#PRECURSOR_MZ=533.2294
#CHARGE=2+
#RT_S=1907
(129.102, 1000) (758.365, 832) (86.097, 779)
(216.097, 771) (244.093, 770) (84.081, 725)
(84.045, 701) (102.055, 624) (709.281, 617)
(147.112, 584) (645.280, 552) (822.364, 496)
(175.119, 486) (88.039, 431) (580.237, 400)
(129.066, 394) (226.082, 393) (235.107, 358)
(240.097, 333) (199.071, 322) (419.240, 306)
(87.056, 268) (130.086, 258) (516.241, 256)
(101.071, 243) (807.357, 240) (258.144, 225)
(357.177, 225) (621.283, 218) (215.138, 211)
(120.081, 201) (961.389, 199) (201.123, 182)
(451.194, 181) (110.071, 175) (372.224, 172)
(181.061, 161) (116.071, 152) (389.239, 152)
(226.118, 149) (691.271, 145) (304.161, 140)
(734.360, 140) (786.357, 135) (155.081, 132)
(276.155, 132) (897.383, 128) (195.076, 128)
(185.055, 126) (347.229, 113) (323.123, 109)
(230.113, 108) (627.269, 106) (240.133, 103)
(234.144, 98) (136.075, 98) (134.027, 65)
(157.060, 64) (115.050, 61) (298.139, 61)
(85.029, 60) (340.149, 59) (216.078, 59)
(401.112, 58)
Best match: NELEEM(+15.99)Q(+0.98)R (very high)
Modifications: oxidation on M6 and deamidation on Q7
Chemical formula: C41H68N12O19S
Monoisotopic mass: 1064.4444 Da
Precursor error: -0.2 ppm
Intensity explained: 48%
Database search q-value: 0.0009
Observed mass: 1064.444 Da
Identified fragments:
84.045	imm(E-H2O)
86.097	imm(L/I)
87.056	a1
102.055	imm(E)
175.119	y1
216.097	a2
226.082	b2-H2O
244.093	b2
304.161	y2
340.149	b3-NH3
357.177	b3
451.194	y3
516.241	y4-CH4SO
580.237	y4
645.280	y5-CH4SO
691.271	y5-H2O
709.281	y5
758.365	y6-CH4SO
822.364	y6

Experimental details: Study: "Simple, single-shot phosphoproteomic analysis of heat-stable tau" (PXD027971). The study's record names Macaca mulatta and Rattus norvegicus. Conditions of this sample: material: dorsolateral prefrontal cortex; time: 15.5 years of age; age group: young; extract: heat-stable fraction, total lysate (unenriched). Protease used: trypsin. Measurements were performed with Q Exactive as the instrument.